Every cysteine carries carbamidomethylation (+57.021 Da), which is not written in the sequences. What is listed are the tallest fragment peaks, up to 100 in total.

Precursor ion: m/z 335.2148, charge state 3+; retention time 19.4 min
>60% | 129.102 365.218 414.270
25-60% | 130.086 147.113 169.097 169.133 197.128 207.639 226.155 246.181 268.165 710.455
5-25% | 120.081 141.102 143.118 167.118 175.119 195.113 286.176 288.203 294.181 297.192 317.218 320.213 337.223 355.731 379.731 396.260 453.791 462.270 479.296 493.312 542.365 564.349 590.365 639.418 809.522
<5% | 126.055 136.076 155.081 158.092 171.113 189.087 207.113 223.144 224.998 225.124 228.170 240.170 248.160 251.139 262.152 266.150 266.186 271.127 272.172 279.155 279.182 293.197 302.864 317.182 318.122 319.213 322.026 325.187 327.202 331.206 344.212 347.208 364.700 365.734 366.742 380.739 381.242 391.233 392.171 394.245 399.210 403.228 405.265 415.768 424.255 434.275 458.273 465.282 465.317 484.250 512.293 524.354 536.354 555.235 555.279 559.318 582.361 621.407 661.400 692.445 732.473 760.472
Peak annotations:
  147.113 y1+ +K
  246.181 y2+ +V
  317.218 y3+ +A
  414.270 y4+ +P
  207.639 y4++
  542.365 y5+ +K
  639.418 y6+ +P
  320.213 y6++
  710.455 y7+ +A
  355.731 y7++
  809.522 y8+ +V
  405.265 y8++
  453.791 y9++ +P
  302.864 y9+++
  195.113 b2+ +PP
  294.181 b3+ +V
  365.218 b4+ +A
  462.270 b5+ +P
  590.365 b6+ +K
  344.212 b7++ +P
  379.731 b8++ +A
  129.102 y1-H2O+
  130.086 y1-NH3+
  228.170 y2-H2O+
  396.260 y4-H2O+
  347.208 b4-H2O+
  167.118 a2+
  266.186 a3+
  337.223 a4+
  434.275 a5+
  141.102 internal-AP-CO
  143.118 internal-VA-CO
  169.097 internal-AP
  169.133 internal-PV-CO
  171.113 internal-VA
  197.128 internal-PV
  226.155 internal-PK
  268.165 internal-PVA
  297.192 internal-APK
  394.245 internal-APKP
  493.312 internal-PVAPK
Sequences that fit: {"PPVAPKPAVK": "almost certain"}
Molecular formula: C48H82N12O11; Calculated monoisotopic mass: 1002.6226 Da; Error: -0.0 ppm; Share of listed intensity explained: 85%; Bond coverage: 9 of 9; Taxon: Homo sapiens; Observed mass: 1002.623 Da; Residues whose order the peaks leave open: none

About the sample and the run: The sample was obtained from Homo sapiens. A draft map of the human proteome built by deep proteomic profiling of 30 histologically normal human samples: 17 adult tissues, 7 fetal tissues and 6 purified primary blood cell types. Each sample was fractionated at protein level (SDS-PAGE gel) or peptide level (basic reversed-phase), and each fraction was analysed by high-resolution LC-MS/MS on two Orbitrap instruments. Sample details: clinical group: histologically normal; time: fetal; material: gut; extract: basic reversed-phase peptide fractionation; method: basic reversed-phase fractionation, LTQ Orbitrap Elite; fraction: 20. Fragmentation | HCD.